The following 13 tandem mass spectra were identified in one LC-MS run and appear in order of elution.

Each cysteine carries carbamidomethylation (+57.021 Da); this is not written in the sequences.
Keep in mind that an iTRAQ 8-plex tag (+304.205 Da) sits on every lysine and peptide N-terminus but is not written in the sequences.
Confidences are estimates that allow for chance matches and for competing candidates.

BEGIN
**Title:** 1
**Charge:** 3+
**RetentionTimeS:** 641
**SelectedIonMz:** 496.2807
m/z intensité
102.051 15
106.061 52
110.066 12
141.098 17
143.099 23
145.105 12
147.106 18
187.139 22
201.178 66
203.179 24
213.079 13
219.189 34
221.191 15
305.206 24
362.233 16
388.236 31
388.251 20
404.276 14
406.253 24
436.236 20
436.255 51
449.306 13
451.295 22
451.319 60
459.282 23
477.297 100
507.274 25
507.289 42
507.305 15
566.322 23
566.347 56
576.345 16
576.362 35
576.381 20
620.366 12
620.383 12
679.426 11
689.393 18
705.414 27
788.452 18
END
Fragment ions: 451.32 -> y1+ +K; 436.26 -> b1+ +M; 507.29 -> b2+ +A; 620.37 -> b3+ +I; 689.39 -> b4-H2O+
Candidates, best first:
- MAISEAEK, high, 95%
Bonds covered: 4 of 7 | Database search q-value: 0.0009 | Precursor neutral mass: 1485.820 Da

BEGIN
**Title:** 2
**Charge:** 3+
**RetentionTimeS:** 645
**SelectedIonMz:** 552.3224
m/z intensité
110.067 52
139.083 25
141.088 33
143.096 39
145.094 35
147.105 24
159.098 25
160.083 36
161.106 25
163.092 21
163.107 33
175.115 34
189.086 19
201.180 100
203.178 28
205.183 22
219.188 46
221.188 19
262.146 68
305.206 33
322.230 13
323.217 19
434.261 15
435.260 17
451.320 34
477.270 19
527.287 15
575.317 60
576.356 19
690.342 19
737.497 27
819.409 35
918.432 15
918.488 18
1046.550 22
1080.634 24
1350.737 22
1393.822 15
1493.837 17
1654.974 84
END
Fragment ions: 262.15 -> y2+ +SR; 575.32 -> y5+ +AIE; 690.34 -> y6+ +D; 1080.63 -> b4+; 576.36 -> b5++ +A; 1393.82 -> b7+ +IE
Candidates, best first:
- KVEDAIESR, very high, 98%
Bonds covered: 4 of 8 | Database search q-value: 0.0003 | Precursor neutral mass: 1653.945 Da

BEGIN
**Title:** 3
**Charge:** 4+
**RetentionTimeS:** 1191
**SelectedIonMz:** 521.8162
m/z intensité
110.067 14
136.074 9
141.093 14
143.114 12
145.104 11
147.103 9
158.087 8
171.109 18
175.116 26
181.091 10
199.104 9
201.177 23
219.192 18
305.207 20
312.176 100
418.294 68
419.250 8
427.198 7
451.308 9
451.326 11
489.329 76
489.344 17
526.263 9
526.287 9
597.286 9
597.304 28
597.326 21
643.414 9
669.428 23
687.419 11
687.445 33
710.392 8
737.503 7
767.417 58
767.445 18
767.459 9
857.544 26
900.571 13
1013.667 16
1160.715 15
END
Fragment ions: 451.33 -> y1+ +K; 737.50 -> b1+ +K; 900.57 -> b2+ +Y; 1013.67 -> b3+ +L; 1160.72 -> b4+ +F; 136.07 -> Imm-Y
Candidates, best first:
- KYLFVASESK, high, 90%
Bonds covered: 5 of 9 | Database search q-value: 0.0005 | Precursor neutral mass: 2083.236 Da

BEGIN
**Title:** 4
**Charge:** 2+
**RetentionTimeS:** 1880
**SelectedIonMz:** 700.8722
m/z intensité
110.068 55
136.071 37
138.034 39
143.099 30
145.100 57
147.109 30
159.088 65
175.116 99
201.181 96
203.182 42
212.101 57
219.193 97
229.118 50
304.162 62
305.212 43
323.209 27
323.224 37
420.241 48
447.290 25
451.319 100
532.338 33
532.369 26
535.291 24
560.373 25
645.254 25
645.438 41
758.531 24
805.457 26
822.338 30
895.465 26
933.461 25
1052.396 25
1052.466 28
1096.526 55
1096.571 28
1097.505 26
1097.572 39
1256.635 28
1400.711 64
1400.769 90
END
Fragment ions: 175.12 -> y1+ +R; 933.46 -> y8+; 305.21 -> cleaved tag
Candidates, best first:
- YGGVMLWDR, high, 85%
- other, very low, 15%
Bonds covered: 2 of 8 | Precursor neutral mass: 1399.730 Da

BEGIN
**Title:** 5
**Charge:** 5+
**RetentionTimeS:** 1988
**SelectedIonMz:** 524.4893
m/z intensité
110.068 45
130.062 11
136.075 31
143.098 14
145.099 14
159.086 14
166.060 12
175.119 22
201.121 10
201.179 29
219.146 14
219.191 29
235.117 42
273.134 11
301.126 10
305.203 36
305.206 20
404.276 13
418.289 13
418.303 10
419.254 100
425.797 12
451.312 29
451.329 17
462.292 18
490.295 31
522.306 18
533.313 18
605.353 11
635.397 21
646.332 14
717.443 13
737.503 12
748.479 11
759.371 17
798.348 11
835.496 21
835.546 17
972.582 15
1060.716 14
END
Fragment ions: 175.12 -> y1+ +R; 522.31 -> y4+ +YAL; 635.40 -> y5+ +I; 748.48 -> y6+ +I; 835.50 -> y7+ +S; 972.58 -> y8+ +H; 419.25 -> b1+ +N; 490.30 -> b2+ +A; 533.31 -> b7-H2O++; 462.29 -> a2+; 136.08 -> Imm-Y
Candidates, best first:
- NALFVPHYNTNAHSIIYALR, high, 90%
Bonds covered: 8 of 19 | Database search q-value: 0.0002 | Precursor neutral mass: 2617.410 Da

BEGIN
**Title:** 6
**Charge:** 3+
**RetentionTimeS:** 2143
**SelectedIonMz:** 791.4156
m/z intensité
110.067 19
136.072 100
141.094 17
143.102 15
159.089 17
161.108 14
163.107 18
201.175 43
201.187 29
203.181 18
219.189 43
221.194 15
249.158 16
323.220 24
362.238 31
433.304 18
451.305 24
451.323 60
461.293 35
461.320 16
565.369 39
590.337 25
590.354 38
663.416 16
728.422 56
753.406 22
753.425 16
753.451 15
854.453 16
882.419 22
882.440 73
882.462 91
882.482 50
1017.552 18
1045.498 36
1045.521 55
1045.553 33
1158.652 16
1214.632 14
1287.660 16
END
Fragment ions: 451.32 -> y1+ +K; 565.37 -> y2+ +N; 728.42 -> y3+ +Y; 1214.63 -> y7+; 362.24 -> b1+ +G; 590.34 -> b3+ +VE; 753.41 -> b4+ +Y; 882.46 -> b5+ +E; 1045.52 -> b6+ +Y; 1287.66 -> b8+ +IE; 433.30 -> a2+
Candidates, best first:
- GVEYEYIEEDIYNK, very high, 99%
Bonds covered: 10 of 13 | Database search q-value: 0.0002 | Precursor neutral mass: 2371.225 Da

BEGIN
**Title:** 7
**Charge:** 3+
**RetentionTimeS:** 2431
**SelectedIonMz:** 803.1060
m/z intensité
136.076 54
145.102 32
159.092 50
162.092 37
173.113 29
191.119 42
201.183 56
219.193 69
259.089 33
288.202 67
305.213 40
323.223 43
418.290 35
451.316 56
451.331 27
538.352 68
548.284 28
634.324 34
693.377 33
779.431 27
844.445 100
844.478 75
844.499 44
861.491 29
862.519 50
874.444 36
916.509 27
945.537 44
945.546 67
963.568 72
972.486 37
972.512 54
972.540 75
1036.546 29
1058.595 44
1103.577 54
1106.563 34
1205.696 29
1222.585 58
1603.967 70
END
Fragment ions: 288.20 -> y2+ +IR; 634.32 -> y6+; 844.45 -> y8+ +PL; 972.51 -> y10+ +GA; 418.29 -> b1+ +L; 844.48 -> b6-H2O+; 945.54 -> b7-H2O+; 1058.60 -> b8-H2O+; 305.21 -> cleaved tag
Candidates, best first:
- LNTSAATLEVMGAPLSGSDIR, high, 90%
Bonds covered: 5 of 20 | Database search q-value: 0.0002 | Precursor neutral mass: 2406.296 Da

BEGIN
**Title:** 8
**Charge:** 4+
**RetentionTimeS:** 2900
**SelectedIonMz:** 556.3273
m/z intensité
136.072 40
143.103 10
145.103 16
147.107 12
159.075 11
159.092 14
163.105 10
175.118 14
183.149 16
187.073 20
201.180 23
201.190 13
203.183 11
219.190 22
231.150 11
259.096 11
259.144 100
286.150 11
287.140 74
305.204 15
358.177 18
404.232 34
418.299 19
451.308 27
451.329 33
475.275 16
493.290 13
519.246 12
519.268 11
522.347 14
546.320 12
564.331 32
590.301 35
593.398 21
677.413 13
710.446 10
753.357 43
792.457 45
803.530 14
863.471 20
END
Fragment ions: 522.35 -> y2+ +AK; 593.40 -> y3+ +A; 803.53 -> y5+ +PL; 493.29 -> b2+ +TS; 564.33 -> b3+ +A; 677.41 -> b4+ +L; 863.47 -> b6+ +DA; 475.28 -> b2-H2O+; 546.32 -> b3-H2O+
Candidates, best first:
- TSALDAVDAALSPLAAK, high, 90%
Bonds covered: 7 of 16 | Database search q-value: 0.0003 | Precursor neutral mass: 2221.280 Da

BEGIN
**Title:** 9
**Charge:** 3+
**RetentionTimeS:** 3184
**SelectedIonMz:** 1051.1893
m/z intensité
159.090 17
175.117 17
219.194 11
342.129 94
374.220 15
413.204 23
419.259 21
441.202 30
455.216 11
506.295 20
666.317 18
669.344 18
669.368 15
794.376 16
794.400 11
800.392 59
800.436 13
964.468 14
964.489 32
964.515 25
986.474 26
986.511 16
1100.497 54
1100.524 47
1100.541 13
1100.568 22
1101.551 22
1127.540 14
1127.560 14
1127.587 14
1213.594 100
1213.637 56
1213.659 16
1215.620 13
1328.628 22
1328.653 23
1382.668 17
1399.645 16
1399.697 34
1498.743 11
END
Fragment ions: 175.12 -> y1+ +R; 374.22 -> y3+ +QA; 666.32 -> y5+ +YE; 794.38 -> y6+ +Q; 964.49 -> y8+ +GL; 1127.54 -> y9+ +Y; 1328.63 -> y11+ +NS; 1399.65 -> y12+ +A; 1498.74 -> y13+ +V; 419.26 -> b1+ +N; 506.30 -> b2+ +S; 669.34 -> b3+ +Y; 800.39 -> b4+ +M; 986.47 -> b5+ +W; 1100.52 -> b6+ +N; 1213.59 -> b7+ +L; 342.13 -> internal PED; 441.20 -> internal PEDV; 455.22 -> internal LPED; 159.09 -> Imm-W
Candidates, best first:
- NSYMWNLPEDVVANSYGLQYEQAR, very high, 99%
Bonds covered: 16 of 23 | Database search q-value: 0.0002 | Precursor neutral mass: 3150.546 Da

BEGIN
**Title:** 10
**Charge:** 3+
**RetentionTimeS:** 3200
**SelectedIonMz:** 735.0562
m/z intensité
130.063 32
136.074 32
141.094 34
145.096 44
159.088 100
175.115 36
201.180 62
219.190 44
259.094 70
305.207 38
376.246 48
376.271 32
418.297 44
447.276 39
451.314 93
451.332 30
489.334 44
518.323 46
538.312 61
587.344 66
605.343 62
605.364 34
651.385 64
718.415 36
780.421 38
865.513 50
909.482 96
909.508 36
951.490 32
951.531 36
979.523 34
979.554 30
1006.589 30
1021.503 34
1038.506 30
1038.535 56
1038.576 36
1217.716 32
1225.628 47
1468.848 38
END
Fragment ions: 651.39 -> y5+; 780.42 -> y6+ +E; 909.48 -> y7+ +E; 1038.51 -> y8+ +E; 376.25 -> b1+ +A; 518.32 -> b3+ +AA; 605.36 -> b4+ +S; 865.51 -> b6+ +LF; 979.55 -> b7+ +N; 1021.50 -> y8-NH3+; 587.34 -> b4-H2O+; 136.07 -> Imm-Y
Candidates, best first:
- AAASLFNWEEEIYVTR, very high, 99%
Bonds covered: 9 of 15 | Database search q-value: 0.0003 | Precursor neutral mass: 2202.147 Da

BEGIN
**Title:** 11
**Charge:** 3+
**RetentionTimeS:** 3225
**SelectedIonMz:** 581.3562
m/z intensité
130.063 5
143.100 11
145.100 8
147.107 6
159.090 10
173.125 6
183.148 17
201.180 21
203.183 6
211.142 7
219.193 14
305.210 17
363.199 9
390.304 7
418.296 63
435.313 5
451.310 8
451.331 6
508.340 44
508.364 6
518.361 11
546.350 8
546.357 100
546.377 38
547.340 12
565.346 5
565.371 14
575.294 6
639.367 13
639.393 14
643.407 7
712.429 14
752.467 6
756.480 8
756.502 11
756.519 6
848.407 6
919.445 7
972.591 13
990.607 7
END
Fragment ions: 451.31 -> y1+ +K; 508.34 -> y2+ +G; 639.39 -> y3+ +M; 752.47 -> y4+ +L; 418.30 -> b1+ +L; 546.36 -> b2+ +Q; 643.41 -> b3+ +P; 756.50 -> b4+ +L; 990.61 -> b6+ +FS; 972.59 -> b6-H2O+; 390.30 -> a1+; 518.36 -> a2+
Candidates, best first:
- LQPLFSLMGK, very high, 99%
Bonds covered: 8 of 9 | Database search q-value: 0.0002 | Precursor neutral mass: 1741.047 Da

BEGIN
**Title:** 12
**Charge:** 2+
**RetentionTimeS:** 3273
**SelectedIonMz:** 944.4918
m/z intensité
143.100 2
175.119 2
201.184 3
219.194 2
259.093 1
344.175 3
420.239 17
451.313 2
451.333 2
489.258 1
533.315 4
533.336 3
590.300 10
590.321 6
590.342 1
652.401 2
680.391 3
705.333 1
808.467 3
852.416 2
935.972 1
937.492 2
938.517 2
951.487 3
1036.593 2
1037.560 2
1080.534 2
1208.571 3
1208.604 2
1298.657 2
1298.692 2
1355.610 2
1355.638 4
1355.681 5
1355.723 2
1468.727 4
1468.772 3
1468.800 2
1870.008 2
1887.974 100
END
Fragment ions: 175.12 -> y1+ +R; 489.26 -> y3+ +QW; 590.30 -> y4+ +T; 705.33 -> y5+ +D; 1208.57 -> y9+; 1355.64 -> y10+ +F; 1468.73 -> y11+ +I; 420.24 -> b1+ +D; 680.39 -> b3+ +IF; 937.49 -> b5+ +QE; 1298.66 -> b8+ +VFD; 344.18 -> y2-NH3+; 652.40 -> a3+; 935.97 -> prec-NH3++
Candidates, best first:
- DIFQEVFDTQWR, very high, 99%
Bonds covered: 8 of 11 | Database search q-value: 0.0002 | Precursor neutral mass: 1886.969 Da

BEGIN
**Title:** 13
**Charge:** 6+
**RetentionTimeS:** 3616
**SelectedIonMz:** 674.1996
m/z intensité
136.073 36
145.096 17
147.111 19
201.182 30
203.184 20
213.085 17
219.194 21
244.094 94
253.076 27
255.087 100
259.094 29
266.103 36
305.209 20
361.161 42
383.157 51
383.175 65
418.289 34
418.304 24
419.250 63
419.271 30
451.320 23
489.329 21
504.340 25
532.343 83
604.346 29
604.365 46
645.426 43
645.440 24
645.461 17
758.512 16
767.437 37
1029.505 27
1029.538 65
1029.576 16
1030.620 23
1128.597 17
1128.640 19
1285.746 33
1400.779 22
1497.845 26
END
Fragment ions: 451.32 -> y1+ +K; 1285.75 -> y9+; 1400.78 -> y10+ +D; 1497.85 -> y11+ +P; 418.30 -> b1+ +I; 489.33 -> b2+ +A; 604.37 -> b3+ +D; 767.44 -> b4+ +Y; 1029.51 -> b6+ +FD; 1128.60 -> b7+ +V; 136.07 -> Imm-Y
Candidates, best first:
- IADYFDVIAGTSTGGLITAMLGAPDANANNPRPK, high, 85%
- other, very low, 15%
Bonds covered: 10 of 33 | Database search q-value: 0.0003 | Precursor neutral mass: 4039.154 Da

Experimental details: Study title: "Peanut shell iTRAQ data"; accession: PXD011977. Organism of origin: Arachis hypogaea. Experimental condition: run type: fraction series; material: shell; extract: high-pH reversed-phase peptide fraction; itraq channels: mixed treatment conditions. Proteins were subjected to digestion with trypsin. The instrument used was TripleTOF 5600.